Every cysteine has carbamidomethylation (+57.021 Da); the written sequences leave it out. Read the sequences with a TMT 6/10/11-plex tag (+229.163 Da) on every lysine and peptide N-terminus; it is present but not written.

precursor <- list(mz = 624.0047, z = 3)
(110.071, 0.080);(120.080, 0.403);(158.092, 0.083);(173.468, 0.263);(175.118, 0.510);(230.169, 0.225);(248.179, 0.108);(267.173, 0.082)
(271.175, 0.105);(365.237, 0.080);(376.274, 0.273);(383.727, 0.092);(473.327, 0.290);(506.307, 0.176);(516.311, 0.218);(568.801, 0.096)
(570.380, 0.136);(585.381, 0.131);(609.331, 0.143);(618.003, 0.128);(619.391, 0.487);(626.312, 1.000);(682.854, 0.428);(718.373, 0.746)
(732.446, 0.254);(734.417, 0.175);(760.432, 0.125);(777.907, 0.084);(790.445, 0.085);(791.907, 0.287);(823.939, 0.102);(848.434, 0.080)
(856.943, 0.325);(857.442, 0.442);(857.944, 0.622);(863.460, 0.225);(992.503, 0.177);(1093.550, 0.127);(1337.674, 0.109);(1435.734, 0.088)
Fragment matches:
175.118,y1 +R
506.307,y4 +AFL
619.391,y5 +L
734.417,y6 +D
863.460,y7 +E
992.503,y8 +E
1093.550,y9 +T
1337.674,y11 +PF
267.173,b2(2+) +FR
568.801,b7(2+)
626.312,b8(2+) +D
682.854,b9(2+) +L
1435.734,b10 +A
718.373,b10(2+)
791.907,b11(2+) +F
158.092,y1-17
271.175,y2-17
516.311,b2-17
760.432,b4-17
618.003,p-18(3+)
120.080,imm(F)
230.169,cleaved tag
Top hit: FRPFTEEDLAFLR - high
Modified residues: only the fixed ones
Formula: C85[13C]4H133N20[15N]O23
Calculated mass: 1868.9988 Da
Precursor error: -3.5 ppm
Intensity explained: 63%
Cleavages seen: 10 of 12
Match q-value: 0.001
Neutral mass: 1868.992 Da
Specificity: one end was not made by the enzyme
Residues whose order the peaks leave open: F1-R2, P3-F4

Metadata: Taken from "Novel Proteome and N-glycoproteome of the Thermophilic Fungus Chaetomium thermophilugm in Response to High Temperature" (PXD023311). Sample from Thermochaetoides thermophila. Peptides were generated by digestion with trypsin. The fragmentation method was HCD, and the measurements were made on Q Exactive Plus.